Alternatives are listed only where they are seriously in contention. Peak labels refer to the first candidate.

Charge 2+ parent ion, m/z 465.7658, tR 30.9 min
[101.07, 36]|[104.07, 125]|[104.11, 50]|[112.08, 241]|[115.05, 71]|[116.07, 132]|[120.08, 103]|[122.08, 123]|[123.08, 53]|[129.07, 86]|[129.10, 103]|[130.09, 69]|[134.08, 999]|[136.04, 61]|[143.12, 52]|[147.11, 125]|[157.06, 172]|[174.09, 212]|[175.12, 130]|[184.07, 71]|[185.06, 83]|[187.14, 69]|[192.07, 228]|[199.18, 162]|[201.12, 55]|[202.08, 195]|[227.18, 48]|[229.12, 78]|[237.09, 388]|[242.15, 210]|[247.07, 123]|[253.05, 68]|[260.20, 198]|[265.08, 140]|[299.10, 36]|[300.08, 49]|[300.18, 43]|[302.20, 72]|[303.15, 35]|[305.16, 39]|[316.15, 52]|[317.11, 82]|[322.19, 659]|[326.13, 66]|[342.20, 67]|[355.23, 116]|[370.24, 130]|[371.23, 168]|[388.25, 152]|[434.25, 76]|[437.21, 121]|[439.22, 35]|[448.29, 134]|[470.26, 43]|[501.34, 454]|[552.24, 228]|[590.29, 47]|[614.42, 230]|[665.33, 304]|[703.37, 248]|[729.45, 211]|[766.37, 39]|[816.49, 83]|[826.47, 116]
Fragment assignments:
- 147.11: y1 +K
- 260.20: y2 +I
- 388.25: y3 +Q
- 501.34: y4 +I
- 614.42: y5 +I
- 729.45: y6 +D
- 816.49: y7 +S
- 202.08: b2 +NS
- 317.11: b3 +D
- 129.10: y1-H2O
- 130.09: y1-NH3
- 370.24: y3-H2O
- 371.23: y3-NH3
- 184.07: b2-H2O
- 185.06: b2-NH3
- 299.10: b3-H2O
- 300.08: b3-NH3
- 174.09: a2
- 316.15: SDI internal
- 342.20: DII internal
- 355.23: IIQ internal
- 470.26: DIIQ internal
- 101.07: Imm-Q
Candidate peptides: {"NSDIIQIK": "almost certain"}
Error: -1.2 ppm
Share of listed intensity explained: 32%
Bonds covered: 7 of 7
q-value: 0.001
Species: Gallus gallus
Observed mass: 929.517 Da
Residues whose order the peaks leave open: none

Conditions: Experimental condition: material: paint reconstruction (mock-up). The proteins underwent trypsin digestion. Fragmentation | HCD.